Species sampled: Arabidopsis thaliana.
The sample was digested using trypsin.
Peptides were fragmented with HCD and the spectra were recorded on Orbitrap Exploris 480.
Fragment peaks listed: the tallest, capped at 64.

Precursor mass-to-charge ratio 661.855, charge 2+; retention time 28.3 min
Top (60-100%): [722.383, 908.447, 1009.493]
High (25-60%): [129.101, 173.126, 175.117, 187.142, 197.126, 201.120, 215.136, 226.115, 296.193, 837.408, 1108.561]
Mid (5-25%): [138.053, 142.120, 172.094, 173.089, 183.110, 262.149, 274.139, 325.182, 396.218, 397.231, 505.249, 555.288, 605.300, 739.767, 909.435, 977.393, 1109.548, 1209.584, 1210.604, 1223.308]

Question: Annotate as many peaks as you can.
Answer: y1 +R = 175.117, y6 = 722.383, y7 +D = 837.408, y8 +A = 908.447, y9 +T = 1009.493, y9(2+) = 505.249, y10 +V = 1108.561, b2 +IT = 215.136, b2-H2O = 197.126, b3-H2O = 296.193, a2 = 187.142, internal-TA = 173.089, internal-TV-CO = 173.126, internal-TV-H2O = 183.110, internal-TV = 201.120

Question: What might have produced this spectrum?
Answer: ITVTADGQFSKR (confidence 0.99)

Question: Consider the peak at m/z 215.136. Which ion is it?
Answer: Ion b2 is the peak at m/z 215.136: the first 2 residues (IT), charge 1+.

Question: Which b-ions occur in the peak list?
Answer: b2.

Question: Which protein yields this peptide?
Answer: Large ribosomal subunit protein eL22z (RPL22B, Q9M9W1), residues 66 to 77; number of other genes with the same peptide: 2.